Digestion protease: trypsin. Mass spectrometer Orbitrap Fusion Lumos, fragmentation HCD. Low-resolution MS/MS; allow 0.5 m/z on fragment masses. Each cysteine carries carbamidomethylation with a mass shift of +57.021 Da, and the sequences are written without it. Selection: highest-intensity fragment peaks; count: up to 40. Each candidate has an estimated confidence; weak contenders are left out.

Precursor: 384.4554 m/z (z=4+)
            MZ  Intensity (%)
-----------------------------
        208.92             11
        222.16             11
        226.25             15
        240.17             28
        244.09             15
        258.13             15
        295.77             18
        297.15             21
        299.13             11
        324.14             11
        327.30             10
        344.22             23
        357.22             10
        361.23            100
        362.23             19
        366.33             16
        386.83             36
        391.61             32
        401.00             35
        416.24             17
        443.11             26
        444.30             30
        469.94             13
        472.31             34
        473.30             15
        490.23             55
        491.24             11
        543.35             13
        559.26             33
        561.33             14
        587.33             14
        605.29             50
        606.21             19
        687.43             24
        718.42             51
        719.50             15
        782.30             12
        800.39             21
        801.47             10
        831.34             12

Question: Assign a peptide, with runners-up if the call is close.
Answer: QKGFDKIIDEWR
Match confidence: 0.99

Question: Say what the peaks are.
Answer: y2 at 361.23, y3 at 490.23, y5 at 718.42, y4 at 605.29, b5-NH3 at 559.26, b4-NH3 at 444.30, b2-NH3 at 240.17, b3-NH3 at 297.15, y2+i at 362.23, y4+i at 606.21, y6²⁺ at 416.24, y5+i at 719.50, y11³⁺ at 469.94, y6 at 831.34, y3+i at 491.24